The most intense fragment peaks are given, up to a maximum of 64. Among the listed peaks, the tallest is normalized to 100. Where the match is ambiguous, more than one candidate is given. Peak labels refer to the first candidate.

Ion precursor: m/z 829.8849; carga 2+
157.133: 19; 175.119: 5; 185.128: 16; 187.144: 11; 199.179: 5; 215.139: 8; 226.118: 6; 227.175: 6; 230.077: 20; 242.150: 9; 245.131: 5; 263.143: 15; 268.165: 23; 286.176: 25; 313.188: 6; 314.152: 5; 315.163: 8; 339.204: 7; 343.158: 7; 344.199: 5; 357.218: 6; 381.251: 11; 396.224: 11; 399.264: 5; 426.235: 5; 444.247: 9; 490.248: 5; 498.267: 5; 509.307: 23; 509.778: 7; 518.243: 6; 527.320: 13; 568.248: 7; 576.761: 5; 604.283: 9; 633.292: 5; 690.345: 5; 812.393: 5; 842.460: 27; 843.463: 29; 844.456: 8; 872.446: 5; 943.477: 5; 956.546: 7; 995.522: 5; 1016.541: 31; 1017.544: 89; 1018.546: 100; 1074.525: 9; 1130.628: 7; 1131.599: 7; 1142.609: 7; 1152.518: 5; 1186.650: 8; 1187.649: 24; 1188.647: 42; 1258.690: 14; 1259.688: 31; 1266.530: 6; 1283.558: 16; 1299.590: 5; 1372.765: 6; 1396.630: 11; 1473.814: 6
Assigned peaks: {"230.077": "b3+", "245.131": "y2-H2O+", "263.143": "y2+", "343.158": "b4+", "568.248": "b11-NH3++", "576.761": "b11++", "943.477": "y8+", "1074.525": "y9+", "1152.518": "b11+", "1266.530": "b12-NH3+", "1283.558": "b12+", "1299.590": "y11-NH3+", "1396.630": "b13+"}
Candidate: DGGLQNMELHGMIML
P(correct): 90%
Competing matches: none close
Elemental formula: C69H115N19O22S3
Calculated monoisotopic mass: 1657.7626 Da
Precursor error: -4.4 ppm
Backbone bonds with an ion: 7 of 14
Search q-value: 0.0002
Termini: one end was not made by the enzyme

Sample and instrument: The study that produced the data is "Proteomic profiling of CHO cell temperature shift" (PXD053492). Derived from Cricetulus griseus. Recorded for this sample: strain: CHO-K1 (monoclonal antibody producing); material: cells; medium: SFM-II; treatment: 37 °C (no shift). Proteolysis: trypsin. How were the spectra acquired? On Orbitrap Eclipse, using HCD.